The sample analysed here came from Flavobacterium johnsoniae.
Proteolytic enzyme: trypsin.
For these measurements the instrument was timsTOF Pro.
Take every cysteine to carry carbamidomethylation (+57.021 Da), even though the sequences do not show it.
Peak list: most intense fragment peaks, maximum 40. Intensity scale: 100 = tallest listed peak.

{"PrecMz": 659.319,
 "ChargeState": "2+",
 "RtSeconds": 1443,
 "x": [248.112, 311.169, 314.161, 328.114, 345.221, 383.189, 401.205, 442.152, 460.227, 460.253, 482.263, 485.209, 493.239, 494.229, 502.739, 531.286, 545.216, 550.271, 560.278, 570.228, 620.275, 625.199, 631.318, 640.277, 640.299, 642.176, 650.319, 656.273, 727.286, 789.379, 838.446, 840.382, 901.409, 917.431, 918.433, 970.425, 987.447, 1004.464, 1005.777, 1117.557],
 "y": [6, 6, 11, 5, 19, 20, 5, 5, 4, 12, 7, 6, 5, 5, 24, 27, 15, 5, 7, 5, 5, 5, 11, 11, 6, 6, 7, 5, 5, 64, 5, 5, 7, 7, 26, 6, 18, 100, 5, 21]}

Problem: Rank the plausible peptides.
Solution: EAISQEEADVAR
Reliability: high

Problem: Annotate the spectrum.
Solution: 345.221 [y3], 460.253 [y4], 531.286 [y5], 789.379 [y7], 917.431 [y8], 1004.464 [y9], 502.739 [y9 2+], 1117.557 [y10], 401.205 [b4], 987.447 [y9-NH3], 494.229 [y9-NH3 2+], 550.271 [y10-H2O 2+], 383.189 [b4-H2O], 640.299 [b6-H2O], 840.382 [b8-H2O], 650.319 [precursor-H2O 2+]

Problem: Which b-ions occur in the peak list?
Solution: b4.

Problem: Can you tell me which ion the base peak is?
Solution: m/z 1004.464: y9, the last 9 residues (SQEEADVAR), charge 1+.

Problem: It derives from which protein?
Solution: Efflux transporter periplasmic adaptor subunit (BKM63_17645, A0A1J7CGM5), residues 134 to 145 (other genes whose proteins hold it: 1).